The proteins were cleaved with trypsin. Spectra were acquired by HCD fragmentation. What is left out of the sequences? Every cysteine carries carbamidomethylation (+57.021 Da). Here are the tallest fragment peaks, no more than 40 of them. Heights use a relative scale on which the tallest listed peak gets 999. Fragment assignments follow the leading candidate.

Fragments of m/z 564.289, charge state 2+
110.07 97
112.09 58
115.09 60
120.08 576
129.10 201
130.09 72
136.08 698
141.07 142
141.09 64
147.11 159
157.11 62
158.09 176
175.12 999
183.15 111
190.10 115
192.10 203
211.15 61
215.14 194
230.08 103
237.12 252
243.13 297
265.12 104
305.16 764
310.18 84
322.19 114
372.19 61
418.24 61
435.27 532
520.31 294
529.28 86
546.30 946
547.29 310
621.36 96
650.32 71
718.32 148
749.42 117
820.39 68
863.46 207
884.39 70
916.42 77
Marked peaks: 147.11 [y1 +K], 310.18 [y2 +Y], 520.31 [y4 +PL], 621.36 [y5 +T], 749.42 [y7 +GA], 863.46 [y8 +N], 265.12 [b2 +YT], 129.10 [y1-H2O], 130.09 [y1-NH3], 237.12 [a2], 136.08 [Imm-Y]
Likeliest peptide: YTNGATPLYK
Estimated probability: 99%
Chemical formula: C52H78N12O16
Calculated mass: 1126.5659 Da
Intensity explained: 26%
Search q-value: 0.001